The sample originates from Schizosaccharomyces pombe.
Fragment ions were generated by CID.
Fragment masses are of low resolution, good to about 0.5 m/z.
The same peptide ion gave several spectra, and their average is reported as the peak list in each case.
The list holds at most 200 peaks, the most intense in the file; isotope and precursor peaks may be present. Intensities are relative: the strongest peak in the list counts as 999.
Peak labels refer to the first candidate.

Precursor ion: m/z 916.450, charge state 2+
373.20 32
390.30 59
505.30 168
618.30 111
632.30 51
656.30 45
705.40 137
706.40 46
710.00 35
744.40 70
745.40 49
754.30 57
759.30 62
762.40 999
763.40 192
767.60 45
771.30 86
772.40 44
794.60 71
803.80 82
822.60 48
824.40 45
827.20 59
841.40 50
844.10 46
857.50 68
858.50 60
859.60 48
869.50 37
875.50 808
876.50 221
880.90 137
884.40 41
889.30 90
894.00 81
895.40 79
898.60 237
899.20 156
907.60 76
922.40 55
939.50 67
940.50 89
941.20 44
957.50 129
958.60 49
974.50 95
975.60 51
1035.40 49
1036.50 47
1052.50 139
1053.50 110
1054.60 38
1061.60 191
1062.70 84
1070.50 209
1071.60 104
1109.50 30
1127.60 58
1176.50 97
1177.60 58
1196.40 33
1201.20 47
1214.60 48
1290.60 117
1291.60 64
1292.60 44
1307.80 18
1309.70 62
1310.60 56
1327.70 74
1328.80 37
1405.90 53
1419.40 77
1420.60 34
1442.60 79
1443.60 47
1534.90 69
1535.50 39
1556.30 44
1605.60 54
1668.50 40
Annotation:
390.30,y3
505.30,y4
618.30,y5
705.40,y6
762.40,y7
875.50,y8
974.50,y9
1061.60,y10
1176.50,y11
1290.60,y12
803.80,y15(2+)
656.30,b6
771.30,b7
957.50,b9
1070.50,b10
1127.60,b11
1214.60,b12
1327.70,b13
1442.60,b14
373.20,y3-NH3
744.40,y7-H2O
857.50,y8-H2O
754.30,b7-NH3
841.40,b8-NH3
939.50,b9-H2O
940.50,b9-NH3
1052.50,b10-H2O
1109.50,b11-H2O
1309.70,b13-H2O
907.60,parent-H2O(2+)
706.40,y6+i
763.40,y7+i
772.40,b7+i
876.50,y8+i
958.60,b9+i
975.60,y9+i
1062.70,y10+i
1071.60,b10+i
1177.60,y11+i
1291.60,y12+i
1328.80,b13+i
1443.60,b14+i
Best hit: LLADENDSVIGSIDNEK
Assignment confidence: confident, 99%
Other possibilities: none in contention
Modifications: none | Formula: C76H126N20O32 | Theoretical neutral mass: 1830.8847 Da | Matched intensity: 69% | Bond coverage: 11 of 16 | Species: Schizosaccharomyces pombe